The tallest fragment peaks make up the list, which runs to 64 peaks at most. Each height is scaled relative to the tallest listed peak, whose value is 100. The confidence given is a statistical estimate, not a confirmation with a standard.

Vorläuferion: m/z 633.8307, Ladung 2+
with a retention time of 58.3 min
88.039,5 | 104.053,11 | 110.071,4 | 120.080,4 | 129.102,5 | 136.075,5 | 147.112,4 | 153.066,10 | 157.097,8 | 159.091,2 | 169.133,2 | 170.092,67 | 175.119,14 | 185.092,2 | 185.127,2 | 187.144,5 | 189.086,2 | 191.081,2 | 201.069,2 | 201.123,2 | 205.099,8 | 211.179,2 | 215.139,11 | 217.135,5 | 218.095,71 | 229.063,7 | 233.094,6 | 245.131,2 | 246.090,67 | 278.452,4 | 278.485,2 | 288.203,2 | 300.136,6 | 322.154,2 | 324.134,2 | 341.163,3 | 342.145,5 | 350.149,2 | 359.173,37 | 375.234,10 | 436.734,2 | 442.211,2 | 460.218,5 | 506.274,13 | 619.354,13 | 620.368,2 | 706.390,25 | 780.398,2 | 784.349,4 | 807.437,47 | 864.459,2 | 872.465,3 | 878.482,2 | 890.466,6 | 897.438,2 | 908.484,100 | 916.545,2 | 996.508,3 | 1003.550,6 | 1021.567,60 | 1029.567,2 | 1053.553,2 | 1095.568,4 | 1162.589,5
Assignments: 175.119 is y1, 288.203 is y2, 375.234 is y3, 506.274 is y4, 619.354 is y5, 706.390 is y6, 807.437 is y7, 908.484 is y8, 1021.567 is y9, 246.090 is b2, 359.173 is b3, 460.218 is b4, 890.466 is y8-18, 1003.550 is y9-18, 229.063 is b2-17, 341.163 is b3-18, 342.145 is b3-17, 442.211 is b4-18, 218.095 is a2, 187.144 is LT-28 internal, 189.086 is TS internal, 201.123 is SL internal, 215.139 is LT internal, 217.135 is ML-28 internal, 245.131 is ML internal, 104.053 is imm. M
Best candidate: NMLTTSLMSIR (0.99)
Modified residues: none
Molecular formula: C52H95N15O17S2
Monoisotopic mass: 1265.6472 Da
Precursor mass error: -0.3 ppm
Cleavages seen: 9 of 10
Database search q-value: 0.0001
Protein match: Mitochondrial escape protein 2 (YME2, P32843)
Species: Saccharomyces cerevisiae
Order taken from the database: N1-M2

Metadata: organism=Saccharomyces cerevisiae. The sample: strain: BY4741; material: cells; genotype: ARD1-protein A tagged; treatment: bait Ard1p (NatA); extract: IgG affinity purification of translating ribosomes (sel-TRAP). Peptides were generated by digestion with trypsin. Instrument and fragmentation method: Q Exactive, HCD.